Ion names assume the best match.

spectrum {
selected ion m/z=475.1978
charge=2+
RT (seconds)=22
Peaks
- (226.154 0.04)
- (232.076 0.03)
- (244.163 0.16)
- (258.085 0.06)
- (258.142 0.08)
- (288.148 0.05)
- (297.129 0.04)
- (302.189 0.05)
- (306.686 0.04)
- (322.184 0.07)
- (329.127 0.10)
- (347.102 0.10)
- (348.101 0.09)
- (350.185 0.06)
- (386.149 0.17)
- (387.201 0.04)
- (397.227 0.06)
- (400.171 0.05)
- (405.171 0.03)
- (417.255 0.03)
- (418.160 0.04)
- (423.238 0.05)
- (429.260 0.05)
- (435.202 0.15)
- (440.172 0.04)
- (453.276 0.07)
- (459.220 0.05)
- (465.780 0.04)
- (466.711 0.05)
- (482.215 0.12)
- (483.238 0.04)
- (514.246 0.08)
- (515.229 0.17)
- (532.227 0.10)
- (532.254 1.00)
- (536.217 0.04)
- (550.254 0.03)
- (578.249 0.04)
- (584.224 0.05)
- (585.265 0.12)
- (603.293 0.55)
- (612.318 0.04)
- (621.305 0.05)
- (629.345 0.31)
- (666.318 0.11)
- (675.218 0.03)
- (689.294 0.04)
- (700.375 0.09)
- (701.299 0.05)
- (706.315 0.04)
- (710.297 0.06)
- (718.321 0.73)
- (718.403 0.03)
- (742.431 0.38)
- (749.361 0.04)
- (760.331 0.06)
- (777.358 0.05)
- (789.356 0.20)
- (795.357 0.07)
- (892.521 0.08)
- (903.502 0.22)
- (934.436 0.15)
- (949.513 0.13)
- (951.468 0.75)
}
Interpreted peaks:
mz,ion
435.20,y3 +C[Carbamidomethyl]QK
532.25,y4 +P
603.29,y5 +A
718.32,y6 +D
789.36,y7 +A
232.08,b2 +C[Carbamidomethyl]A
347.10,b3 +D
675.22,b6 +APC[Carbamidomethyl]
258.14,y2-NH3
514.25,y4-H2O
515.23,y4-NH3
701.30,y6-NH3
329.13,internal-APC[Carbamidomethyl]
386.15,internal-PC[Carbamidomethyl]Q
Sequences that fit:
  C[Carbamidomethyl]ADAPC[Carbamidomethyl]QK 0.99
Elemental formula: C36H60N12O14S2; Calculated mass: 948.3793 Da; Error: +1.8 ppm; Neutral mass: 948.381 Da; Order taken from the database: Q7-K8

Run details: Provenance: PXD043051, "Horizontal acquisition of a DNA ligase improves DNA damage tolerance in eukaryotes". Source species: Adineta vaga. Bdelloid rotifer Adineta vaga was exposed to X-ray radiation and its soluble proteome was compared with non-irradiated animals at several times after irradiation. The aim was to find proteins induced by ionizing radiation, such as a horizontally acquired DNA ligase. Sample conditions: material: whole animal soluble protein extract. Digest: trypsin. Measured on timsTOF Pro.